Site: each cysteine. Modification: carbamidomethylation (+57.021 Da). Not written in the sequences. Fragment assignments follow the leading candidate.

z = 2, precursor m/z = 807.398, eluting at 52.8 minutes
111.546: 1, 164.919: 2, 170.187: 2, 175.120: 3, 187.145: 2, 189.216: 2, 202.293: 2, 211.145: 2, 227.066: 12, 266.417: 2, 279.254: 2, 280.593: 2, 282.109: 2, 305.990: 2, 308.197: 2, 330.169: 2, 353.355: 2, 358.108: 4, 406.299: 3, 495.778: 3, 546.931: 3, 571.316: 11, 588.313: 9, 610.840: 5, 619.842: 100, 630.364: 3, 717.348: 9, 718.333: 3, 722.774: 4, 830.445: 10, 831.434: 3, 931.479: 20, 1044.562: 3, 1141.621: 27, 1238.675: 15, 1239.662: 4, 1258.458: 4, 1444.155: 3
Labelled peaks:
175.120  y1 +R
588.313  y5
717.348  y6 +E
830.445  y7 +L
931.479  y8 +T
1044.562  y9 +L
1141.621  y10 +P
571.316  y10^2+
1238.675  y11 +P
619.842  y11^2+
610.840  y11-H2O^2+
227.066  b2-H2O
358.108  b3-H2O
211.145  internal PL
308.197  internal PPL
Putative IDs:
1. (+42.01)-SDMPPLTLEGIQDR | very strong, 99%
Protein match: Acyl carrier protein, mitochondrial (NDUFAB1, O14561); Species: Homo sapiens

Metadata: Organism: Homo sapiens. Fragmentation = HCD.